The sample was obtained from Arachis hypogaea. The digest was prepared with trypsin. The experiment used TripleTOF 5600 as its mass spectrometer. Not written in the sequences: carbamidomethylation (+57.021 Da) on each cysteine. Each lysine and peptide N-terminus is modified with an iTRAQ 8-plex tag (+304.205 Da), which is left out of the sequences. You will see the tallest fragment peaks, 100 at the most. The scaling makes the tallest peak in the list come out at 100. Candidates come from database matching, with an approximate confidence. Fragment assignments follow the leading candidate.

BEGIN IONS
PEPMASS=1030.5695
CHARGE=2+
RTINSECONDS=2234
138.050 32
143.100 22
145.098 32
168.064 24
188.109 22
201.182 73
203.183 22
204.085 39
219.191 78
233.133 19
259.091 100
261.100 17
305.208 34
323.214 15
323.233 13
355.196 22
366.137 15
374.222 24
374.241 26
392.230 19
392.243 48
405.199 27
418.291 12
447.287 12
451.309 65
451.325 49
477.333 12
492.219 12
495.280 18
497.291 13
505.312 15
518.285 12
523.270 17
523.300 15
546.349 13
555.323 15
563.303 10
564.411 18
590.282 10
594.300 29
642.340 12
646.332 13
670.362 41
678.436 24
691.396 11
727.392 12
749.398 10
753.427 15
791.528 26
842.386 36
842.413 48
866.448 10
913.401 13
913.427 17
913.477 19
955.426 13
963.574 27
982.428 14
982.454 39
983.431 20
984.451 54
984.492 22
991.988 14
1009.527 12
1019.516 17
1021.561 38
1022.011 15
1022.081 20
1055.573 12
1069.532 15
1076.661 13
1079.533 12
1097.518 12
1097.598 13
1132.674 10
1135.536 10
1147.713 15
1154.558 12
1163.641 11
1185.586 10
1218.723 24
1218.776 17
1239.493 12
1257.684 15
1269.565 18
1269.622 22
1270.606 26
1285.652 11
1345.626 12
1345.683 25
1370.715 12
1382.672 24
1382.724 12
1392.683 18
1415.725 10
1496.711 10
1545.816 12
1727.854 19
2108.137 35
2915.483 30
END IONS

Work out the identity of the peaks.
- b1, 392.243
- y1, 451.325
- a2, 495.280
- y2, 564.411
- b3, 670.362
- y3, 678.436
- y4, 791.528
- b5, 842.413
- b6, 913.427
- y6, 963.574
- b7, 984.492
- parent-H2O++, 1021.561
- y7, 1076.661
- b8-H2O, 1079.533
- y8, 1147.713
- y9, 1218.723
- b10, 1269.622
- b11, 1382.672
- b12, 1496.711

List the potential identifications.
SMFGDAALGDLNIK [99%]

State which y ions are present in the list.
y1, y2, y3, y4, y6, y7, y8 and y9.

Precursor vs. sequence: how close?
From the calculated m/z, 1030.5689, an error of +0.5 ppm follows.

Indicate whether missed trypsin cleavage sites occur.
The peptide contains none.

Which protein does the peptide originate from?
glucuronokinase (Ahy_B01g051371, A0A445ALJ5), residues 275 to 288; number of other genes with the same peptide: 2.